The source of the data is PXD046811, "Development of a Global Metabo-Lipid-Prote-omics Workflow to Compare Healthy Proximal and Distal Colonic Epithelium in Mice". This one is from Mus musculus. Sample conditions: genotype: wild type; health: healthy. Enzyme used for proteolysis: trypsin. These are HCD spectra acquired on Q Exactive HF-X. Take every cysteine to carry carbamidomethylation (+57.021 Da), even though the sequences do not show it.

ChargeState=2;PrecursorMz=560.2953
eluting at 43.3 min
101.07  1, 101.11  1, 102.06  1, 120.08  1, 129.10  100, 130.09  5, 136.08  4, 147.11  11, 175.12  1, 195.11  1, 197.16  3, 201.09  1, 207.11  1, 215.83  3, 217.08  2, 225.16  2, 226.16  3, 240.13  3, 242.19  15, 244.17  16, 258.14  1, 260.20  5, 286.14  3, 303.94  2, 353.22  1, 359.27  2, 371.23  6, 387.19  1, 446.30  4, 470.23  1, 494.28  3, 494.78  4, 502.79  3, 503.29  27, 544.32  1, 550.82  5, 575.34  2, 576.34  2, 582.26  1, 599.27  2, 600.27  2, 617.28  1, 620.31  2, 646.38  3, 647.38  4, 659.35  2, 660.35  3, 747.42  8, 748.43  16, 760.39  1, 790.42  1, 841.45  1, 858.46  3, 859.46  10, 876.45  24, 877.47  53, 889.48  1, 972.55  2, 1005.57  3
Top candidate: TDLFQRDPK
Match probability: 0.90
PTMs: none
Molecular formula: C49H78N14O16
Monoisotopic mass: 1118.5720 Da
Error: +3.6 ppm
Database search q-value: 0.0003
Protein's organism: Mus musculus
Order not shown by the fragments: T1-D2, F4-D7
Peak assignments: 101.07 Q immonium, 101.11 K immonium, 120.08 F immonium, 129.10 y1-18, 130.09 y1-17, 147.11 y1, 217.08 b2, 226.16 y2-18, 244.17 y2, 790.42 y6